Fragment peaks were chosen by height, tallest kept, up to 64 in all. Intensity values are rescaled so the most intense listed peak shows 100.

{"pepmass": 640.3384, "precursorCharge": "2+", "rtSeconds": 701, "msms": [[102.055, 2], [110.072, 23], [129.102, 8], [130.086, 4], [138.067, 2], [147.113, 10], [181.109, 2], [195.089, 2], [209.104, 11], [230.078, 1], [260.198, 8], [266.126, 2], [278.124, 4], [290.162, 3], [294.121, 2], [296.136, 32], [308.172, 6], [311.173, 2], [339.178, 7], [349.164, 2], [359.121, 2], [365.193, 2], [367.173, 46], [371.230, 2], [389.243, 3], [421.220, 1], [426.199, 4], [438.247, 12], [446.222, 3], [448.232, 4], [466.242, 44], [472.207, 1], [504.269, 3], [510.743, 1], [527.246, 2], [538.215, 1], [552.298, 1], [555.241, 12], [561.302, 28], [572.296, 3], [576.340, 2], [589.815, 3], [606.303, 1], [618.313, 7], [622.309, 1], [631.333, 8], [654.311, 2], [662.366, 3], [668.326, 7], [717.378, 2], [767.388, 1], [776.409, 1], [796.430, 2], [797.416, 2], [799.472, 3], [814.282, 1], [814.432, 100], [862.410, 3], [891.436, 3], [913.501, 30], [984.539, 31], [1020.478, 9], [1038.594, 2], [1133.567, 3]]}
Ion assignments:
147.113	y1
260.198	y2
389.243	y3
504.269	y4
618.313	y5
717.378	y6
814.432	y7
913.501	y8
984.539	y9
561.302	y10++
589.815	y11++
296.136	b3
367.173	b4
466.242	b5
662.366	b7
776.409	b8
891.436	b9
446.222	b9++
1020.478	b10
510.743	b10++
1133.567	b11
129.102	y1-H2O
130.086	y1-NH3
371.230	y3-H2O
796.430	y7-H2O
552.298	y10-H2O++
278.124	b3-H2O
349.164	b4-H2O
448.232	b5-H2O
339.178	a4
438.247	a5
631.333	parent-H2O++
181.109	internal HA-CO
195.089	internal GH
209.104	internal HA
230.078	internal ND
266.126	internal GHA
308.172	internal HAV
311.173	internal PVN
359.121	internal NDE
365.193	internal GHAV
426.199	internal PVND
472.207	internal NDEI
555.241	internal PVNDE
668.326	internal PVNDEI
102.055	immonium E
110.072	immonium H
Proposed peptides:
1. TGHAVPVNDEIK - 0.99
PTMs: none
Chemical formula: C55H90N16O19
Error: +4.2 ppm
Share of listed intensity explained: 94%
Bonds covered: 11 of 11
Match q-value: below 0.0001
From protein: H(2)/formate:CoB-CoM heterodisulfide,ferredoxin reductase subunit C1 (hdrC1, Q6LY39)
Location: 124-135

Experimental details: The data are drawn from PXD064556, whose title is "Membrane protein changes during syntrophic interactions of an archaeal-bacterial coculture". The study covers Nitratidesulfovibrio vulgaris str. Hildenborough and Methanococcus maripaludis S2. Conditions of this sample: treatment: monoculture; material: whole cells; medium: CCMA medium, anaerobic, 37 °C; time: stationary phase. The protease used was trypsin. Mass spectrometer: Orbitrap Exploris 480. Fragmentation method: HCD.